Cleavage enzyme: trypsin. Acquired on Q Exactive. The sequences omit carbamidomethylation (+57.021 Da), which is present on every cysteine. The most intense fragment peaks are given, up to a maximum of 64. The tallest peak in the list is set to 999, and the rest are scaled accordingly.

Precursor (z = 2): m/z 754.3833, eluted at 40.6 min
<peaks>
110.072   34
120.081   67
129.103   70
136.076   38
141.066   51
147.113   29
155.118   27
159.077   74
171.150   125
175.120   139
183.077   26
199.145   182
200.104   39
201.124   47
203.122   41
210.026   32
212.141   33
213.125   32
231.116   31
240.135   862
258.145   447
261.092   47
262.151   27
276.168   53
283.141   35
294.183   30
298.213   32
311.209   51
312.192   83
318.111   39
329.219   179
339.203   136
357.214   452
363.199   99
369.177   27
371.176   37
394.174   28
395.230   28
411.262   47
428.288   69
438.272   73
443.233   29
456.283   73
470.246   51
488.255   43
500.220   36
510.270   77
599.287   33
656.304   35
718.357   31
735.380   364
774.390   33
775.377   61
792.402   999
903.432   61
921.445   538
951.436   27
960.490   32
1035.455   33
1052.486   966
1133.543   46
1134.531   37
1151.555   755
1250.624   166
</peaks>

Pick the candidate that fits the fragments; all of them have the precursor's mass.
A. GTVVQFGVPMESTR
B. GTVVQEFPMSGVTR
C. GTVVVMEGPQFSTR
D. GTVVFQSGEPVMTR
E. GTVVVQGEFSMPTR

C, namely GTVVVMEGPQFSTR.

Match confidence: confident
Peak annotations:
120.081,imm. F
141.066,b2-H2O
159.077,b2
171.150,int. VV-CO
175.120,y1
199.145,int. VV
201.124,int. TV
203.122,int. VM-CO
231.116,int. VM
240.135,b3-H2O
258.145,b3
261.092,int. ME
276.168,y2
283.141,int. GPQ
298.213,int. VVV
318.111,int. MEG
329.219,a4
339.203,b4-H2O
357.214,b4
363.199,y3
428.288,a5
438.272,b5-H2O
456.283,b5
510.270,y4
718.357,y6-NH3
735.380,y6
774.390,y7-H2O
775.377,y7-NH3
792.402,y7
903.432,y8-H2O
921.445,y8
1035.455,y9-NH3
1052.486,y9
1133.543,y10-H2O
1134.531,y10-NH3
1151.555,y10
1250.624,y11